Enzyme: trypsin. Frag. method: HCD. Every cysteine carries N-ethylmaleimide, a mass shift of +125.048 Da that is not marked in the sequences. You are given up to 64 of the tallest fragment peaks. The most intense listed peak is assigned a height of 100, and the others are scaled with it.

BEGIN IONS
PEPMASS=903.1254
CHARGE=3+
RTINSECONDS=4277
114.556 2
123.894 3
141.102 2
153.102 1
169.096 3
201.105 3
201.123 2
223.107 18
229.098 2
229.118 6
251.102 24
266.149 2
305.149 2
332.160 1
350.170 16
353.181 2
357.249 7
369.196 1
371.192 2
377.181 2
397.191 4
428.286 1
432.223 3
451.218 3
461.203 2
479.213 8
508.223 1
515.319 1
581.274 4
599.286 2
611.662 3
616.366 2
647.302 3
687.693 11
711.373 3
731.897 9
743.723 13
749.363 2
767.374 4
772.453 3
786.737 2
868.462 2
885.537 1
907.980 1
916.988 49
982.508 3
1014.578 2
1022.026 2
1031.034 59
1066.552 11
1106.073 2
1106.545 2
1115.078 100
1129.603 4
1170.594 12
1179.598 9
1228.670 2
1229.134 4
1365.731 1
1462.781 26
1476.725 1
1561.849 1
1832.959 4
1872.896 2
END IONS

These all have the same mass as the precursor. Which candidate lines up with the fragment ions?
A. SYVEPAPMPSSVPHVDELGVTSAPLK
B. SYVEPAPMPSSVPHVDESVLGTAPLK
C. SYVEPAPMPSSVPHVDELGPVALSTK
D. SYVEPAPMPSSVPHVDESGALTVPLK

A, that is, SYVEPAPMPSSVPHVDELGVTSAPLK. The matched b and y ions number 26 for A, 23 for B, 22 for C and 22 for D.

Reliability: 99%
Peak labels:
internal-PA-CO: 141.102
internal-PA: 169.096
internal-PM-CO: 201.105
internal-VT: 201.123
a_2: 223.107
internal-PM: 229.098
internal-VE: 229.118
b_2: 251.102
internal-PAP: 266.149
b_3-H2O: 332.160
b_3: 350.170
y_3: 357.249
internal-PSSV: 371.192
internal-PAPM: 397.191
y_4: 428.286
a_4: 451.218
b_4-H2O: 461.203
b_4: 479.213
y_5: 515.319
internal-PAPMPS: 581.274
internal-PMPSSV: 599.286
y_6: 616.366
b_6: 647.302
y_14²⁺: 731.897
y_8: 772.453
y_23³⁺: 786.737
y_17²⁺: 868.462
y_9: 885.537
y_18-H2O²⁺: 907.980
y_18²⁺: 916.988
y_19²⁺: 982.508
y_10: 1014.578
y_20-H2O²⁺: 1022.026
y_20²⁺: 1031.034
y_21²⁺: 1066.552
y_22-H2O²⁺: 1106.073
y_22²⁺: 1115.078
y_11: 1129.603
y_23-H2O²⁺: 1170.594
y_23²⁺: 1179.598
y_12: 1228.670
y_24²⁺: 1229.134
y_13: 1365.731
y_14: 1462.781
y_15: 1561.849
y_18: 1832.959